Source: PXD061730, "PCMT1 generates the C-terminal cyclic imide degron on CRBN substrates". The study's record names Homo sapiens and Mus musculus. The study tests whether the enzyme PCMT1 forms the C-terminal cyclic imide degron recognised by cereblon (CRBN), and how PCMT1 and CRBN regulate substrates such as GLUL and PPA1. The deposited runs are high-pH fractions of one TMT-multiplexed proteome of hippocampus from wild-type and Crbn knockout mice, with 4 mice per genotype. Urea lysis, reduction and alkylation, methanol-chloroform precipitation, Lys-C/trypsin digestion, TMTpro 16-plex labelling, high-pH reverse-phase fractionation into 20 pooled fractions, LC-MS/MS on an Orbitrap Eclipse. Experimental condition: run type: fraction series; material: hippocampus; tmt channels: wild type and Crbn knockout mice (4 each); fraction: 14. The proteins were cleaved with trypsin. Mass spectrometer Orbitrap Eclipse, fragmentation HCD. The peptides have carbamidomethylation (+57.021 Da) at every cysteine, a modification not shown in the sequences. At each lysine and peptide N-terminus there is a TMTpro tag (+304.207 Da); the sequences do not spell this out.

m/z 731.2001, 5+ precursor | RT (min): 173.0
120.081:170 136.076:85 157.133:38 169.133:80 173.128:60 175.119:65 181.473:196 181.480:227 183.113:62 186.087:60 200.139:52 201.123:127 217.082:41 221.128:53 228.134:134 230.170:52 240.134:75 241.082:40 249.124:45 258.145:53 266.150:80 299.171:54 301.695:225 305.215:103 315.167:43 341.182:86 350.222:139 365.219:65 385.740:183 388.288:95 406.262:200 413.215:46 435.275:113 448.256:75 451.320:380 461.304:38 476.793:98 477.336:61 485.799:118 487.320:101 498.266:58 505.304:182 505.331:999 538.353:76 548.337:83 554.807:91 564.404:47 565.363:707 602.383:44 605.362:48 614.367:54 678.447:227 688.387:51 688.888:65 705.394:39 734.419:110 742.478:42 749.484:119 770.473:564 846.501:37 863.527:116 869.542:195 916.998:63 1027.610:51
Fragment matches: 120.081: F immonium | 173.128: VT-CO internal | 183.113: VT-H2O internal | 186.087: GQ internal | 200.139: IN-CO internal | 201.123: VT internal | 217.082: SE internal | 221.128: TF-CO internal | 228.134: IN internal | 240.134: VTG-H2O internal | 249.124: TF internal | 258.145: VTG internal | 266.150: PPA internal | 299.171: LNA internal | 305.215: intact tag | 315.167: SIN internal | 365.219: VPPA internal | 406.262: b_1 | 413.215: NLNA internal | 451.320: y_1 | 477.336: a_2 | 487.320: b_2-H2O | 505.331: b_2 | 548.337: y_2-NH3 | 565.363: y_2 | 602.383: b_3 | 678.447: y_3 | 742.478: a_5 | 749.484: y_4 | 770.473: b_5 | 846.501: y_5-NH3 | 863.527: y_5 | 869.542: b_6 | 1027.610: b_8
Proposed peptides: {"TVPPAVTGVTFLSGGQSEEEASINLNAINK": 0.90}
PTMs: only the fixed ones | Theoretical neutral mass: 3650.9653 Da | Precursor mass error: -0.3 ppm | Bonds covered: 11 of 29 | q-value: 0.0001 | Taxon: Mus musculus